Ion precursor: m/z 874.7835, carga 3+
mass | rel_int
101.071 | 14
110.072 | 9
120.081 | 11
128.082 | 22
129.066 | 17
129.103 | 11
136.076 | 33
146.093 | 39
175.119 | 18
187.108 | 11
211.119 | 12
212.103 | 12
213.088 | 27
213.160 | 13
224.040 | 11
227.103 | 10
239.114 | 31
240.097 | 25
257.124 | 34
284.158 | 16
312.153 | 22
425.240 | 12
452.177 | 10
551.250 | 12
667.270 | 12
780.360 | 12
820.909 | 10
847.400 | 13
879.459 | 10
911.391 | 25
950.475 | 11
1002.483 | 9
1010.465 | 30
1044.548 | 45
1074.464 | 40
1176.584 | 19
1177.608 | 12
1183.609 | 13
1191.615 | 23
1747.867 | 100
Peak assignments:
175.119	y1
1044.548	y10
1191.615	y11
820.909	y15^2
1183.609	y22^2
257.124	b2
239.114	b2-18
240.097	b2-17
452.177	b4-17
551.250	b5-17
101.071	a1
284.158	internal PVS
312.153	internal PDV
425.240	internal PDVL
110.072	imm. H
120.081	imm. F
Top candidate: QQPDVLVTTPSHQFPSGTIMPVSR, probability 60%
Precursor neutral mass: 2621.329 Da

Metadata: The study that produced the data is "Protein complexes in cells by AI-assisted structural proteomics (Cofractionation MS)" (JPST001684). Material from Bacillus subtilis subsp. subtilis str. 168 was analysed. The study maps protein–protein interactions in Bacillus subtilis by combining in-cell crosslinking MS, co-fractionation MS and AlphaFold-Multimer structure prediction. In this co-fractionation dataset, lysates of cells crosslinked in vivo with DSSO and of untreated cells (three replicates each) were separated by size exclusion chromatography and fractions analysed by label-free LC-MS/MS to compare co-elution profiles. The digestion used trypsin. Instrument: Q Exactive.